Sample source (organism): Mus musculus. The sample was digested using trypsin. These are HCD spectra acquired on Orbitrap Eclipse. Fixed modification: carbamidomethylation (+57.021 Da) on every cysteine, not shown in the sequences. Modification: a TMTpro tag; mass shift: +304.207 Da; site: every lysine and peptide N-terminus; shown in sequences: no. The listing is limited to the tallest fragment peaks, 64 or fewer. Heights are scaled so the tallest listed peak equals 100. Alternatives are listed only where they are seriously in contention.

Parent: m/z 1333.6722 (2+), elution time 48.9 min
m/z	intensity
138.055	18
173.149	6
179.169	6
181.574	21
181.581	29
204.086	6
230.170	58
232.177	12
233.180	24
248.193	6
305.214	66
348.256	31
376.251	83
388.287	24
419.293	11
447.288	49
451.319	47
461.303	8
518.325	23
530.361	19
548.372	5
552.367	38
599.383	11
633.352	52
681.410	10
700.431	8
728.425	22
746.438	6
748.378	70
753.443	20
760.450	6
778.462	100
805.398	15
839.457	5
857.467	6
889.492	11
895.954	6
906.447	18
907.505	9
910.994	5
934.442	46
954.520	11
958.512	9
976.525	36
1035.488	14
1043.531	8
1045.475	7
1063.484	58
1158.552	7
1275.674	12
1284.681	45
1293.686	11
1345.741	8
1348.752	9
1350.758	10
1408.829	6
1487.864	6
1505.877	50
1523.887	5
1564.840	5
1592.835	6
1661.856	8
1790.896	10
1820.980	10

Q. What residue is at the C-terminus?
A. Lysine, written K.

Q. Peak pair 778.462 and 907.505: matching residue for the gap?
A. The distance between the peaks is 129.043, which fits the residue mass of glutamate (E), 129.043.

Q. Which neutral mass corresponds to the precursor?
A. The expression (m/z − 1.00728) × 2 evaluates to 2665.330 Da.

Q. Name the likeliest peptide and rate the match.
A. AAADDGEEPKS[Phospho]EPETK
How sure: secure

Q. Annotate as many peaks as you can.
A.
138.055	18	?
173.149	6	?
179.169	6	?
181.574	21	?
181.581	29	?
204.086	6	?
230.170	58	?
232.177	12	?
233.180	24	?
248.193	6	?
305.214	66	whole tag
348.256	31	a1
376.251	83	b1
388.287	24	?
419.293	11	a2
447.288	49	b2
451.319	47	y1
461.303	8	?
518.325	23	b3
530.361	19	int(PK)
548.372	5	?
552.367	38	y2
599.383	11	?
633.352	52	b4
681.410	10	y3
700.431	8	?
728.425	22	?
746.438	6	?
748.378	70	b5
753.443	20	y8-H3PO4(2+)
760.450	6	y4-H2O
778.462	100	y4
805.398	15	b6
839.457	5	?
857.467	6	?
889.492	11	y5-H2O
895.954	6	b12-H3PO4(2+)
906.447	18	a7
907.505	9	y5
910.994	5	y11-H3PO4(2+)
934.442	46	b7
954.520	11	?
958.512	9	?
976.525	36	y6-H3PO4
1035.488	14	a8
1043.531	8	?
1045.475	7	b8-H2O
1063.484	58	b8
1158.552	7	?
1275.674	12	?
1284.681	45	prec-H3PO4(2+)
1293.686	11	?
1345.741	8	?
1348.752	9	?
1350.758	10	?
1408.829	6	y7-H3PO4
1487.864	6	?
1505.877	50	y8-H3PO4
1523.887	5	?
1564.840	5	a10
1592.835	6	b10
1661.856	8	b11-H3PO4
1790.896	10	b12-H3PO4
1820.980	10	y11-H3PO4

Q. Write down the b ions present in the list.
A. b1, b2, b3, b4, b5, b6, b7, b8 and b10.

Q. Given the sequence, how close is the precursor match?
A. Since the calculated m/z is 1333.6726, the error works out to -0.3 ppm.